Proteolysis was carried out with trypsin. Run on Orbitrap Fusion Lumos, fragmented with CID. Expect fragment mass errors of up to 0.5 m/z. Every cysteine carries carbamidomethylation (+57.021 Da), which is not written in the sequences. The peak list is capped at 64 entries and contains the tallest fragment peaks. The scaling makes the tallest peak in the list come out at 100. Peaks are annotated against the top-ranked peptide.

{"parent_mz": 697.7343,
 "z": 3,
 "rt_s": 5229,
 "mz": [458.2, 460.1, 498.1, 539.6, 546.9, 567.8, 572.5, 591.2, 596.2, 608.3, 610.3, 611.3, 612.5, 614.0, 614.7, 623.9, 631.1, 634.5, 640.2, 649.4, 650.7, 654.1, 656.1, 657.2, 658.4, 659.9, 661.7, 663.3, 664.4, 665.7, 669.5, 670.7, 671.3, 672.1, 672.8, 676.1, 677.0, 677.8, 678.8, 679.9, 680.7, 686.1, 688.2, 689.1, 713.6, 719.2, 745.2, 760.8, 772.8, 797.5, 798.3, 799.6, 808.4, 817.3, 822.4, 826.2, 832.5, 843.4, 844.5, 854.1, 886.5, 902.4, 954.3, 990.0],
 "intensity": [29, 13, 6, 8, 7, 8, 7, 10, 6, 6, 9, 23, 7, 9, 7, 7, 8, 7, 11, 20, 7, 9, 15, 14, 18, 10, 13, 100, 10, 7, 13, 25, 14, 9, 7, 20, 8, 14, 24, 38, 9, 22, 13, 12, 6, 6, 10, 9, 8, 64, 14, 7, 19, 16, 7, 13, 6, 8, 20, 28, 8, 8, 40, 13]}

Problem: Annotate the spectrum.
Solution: {"y4": 458.2, "b5": 498.1, "y6": 658.4, "b8 or y16^2": 797.5, "y8": 843.4, "y17^2": 854.1, "y19^2": 954.3}

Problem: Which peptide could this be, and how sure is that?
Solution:
  IASLIGIEGGHSIANSLGILR (very high, 99%)

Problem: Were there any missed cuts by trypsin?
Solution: The peptide contains none.

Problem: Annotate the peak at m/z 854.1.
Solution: It is y17^2 at m/z 854.1: the last 17 residues (IGIEGGHSIANSLGILR), charge 2+.

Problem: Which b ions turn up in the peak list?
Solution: b5.